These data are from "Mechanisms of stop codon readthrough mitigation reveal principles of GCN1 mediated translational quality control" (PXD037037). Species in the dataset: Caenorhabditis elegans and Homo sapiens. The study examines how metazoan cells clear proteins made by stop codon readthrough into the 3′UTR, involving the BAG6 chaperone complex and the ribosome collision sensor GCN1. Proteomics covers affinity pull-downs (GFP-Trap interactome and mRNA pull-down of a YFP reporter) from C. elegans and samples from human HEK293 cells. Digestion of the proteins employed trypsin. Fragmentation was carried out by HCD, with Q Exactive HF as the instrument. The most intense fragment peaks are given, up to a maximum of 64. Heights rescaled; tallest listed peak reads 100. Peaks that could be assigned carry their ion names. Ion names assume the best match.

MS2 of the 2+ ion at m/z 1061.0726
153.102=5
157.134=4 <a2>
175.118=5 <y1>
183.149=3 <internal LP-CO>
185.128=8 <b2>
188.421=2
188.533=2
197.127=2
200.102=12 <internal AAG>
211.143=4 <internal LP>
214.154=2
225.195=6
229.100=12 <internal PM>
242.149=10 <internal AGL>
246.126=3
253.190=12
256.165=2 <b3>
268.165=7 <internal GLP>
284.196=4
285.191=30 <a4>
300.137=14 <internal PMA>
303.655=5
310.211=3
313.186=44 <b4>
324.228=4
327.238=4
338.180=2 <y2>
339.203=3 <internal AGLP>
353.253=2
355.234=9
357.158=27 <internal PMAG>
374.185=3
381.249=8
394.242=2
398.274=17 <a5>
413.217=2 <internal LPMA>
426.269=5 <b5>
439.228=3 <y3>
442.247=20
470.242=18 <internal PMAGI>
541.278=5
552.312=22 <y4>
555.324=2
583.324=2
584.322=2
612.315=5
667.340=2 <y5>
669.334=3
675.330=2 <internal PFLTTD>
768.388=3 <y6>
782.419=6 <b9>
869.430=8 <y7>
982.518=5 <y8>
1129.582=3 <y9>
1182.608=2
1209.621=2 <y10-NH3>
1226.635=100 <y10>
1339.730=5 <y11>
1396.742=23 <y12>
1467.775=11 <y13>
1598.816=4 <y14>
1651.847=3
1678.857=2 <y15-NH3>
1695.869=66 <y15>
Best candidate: IAAGLPMAGIPFLTTDLTYR, confident, 99%
Elemental formula: C98H157N23O27S
Theoretical neutral mass: 2120.1340 Da
Share of listed intensity explained: 81%
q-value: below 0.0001
From protein: Transmembrane protein 126A (TMEM126A, Q9H061)
Protein's organism: Homo sapiens
Measured neutral mass: 2120.131 Da
Order not shown by the fragments: I1-A2